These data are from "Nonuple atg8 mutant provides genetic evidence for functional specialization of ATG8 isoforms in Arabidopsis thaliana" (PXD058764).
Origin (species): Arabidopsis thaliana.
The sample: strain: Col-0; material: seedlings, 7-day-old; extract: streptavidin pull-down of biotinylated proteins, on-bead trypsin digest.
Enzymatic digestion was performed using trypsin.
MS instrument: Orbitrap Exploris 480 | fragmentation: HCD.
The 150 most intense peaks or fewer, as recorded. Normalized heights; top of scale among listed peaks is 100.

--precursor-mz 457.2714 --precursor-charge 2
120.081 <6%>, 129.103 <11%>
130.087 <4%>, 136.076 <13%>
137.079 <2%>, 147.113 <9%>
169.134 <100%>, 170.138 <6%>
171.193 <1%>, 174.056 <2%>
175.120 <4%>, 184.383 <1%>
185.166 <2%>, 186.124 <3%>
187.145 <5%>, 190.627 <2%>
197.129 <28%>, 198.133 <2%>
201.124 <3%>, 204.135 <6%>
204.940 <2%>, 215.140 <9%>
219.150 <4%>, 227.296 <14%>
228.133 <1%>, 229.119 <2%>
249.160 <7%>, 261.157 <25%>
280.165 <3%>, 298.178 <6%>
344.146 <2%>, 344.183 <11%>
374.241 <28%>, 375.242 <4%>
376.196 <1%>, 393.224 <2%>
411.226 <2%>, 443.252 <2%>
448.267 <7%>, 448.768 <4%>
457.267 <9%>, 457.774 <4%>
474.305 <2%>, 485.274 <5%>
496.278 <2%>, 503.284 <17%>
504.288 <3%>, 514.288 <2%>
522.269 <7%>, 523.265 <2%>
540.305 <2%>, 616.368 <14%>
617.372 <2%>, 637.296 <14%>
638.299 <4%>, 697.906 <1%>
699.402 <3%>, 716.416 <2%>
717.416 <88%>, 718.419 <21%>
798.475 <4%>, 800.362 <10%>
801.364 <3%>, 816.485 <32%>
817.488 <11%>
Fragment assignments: none made
Leading candidate: no reliable match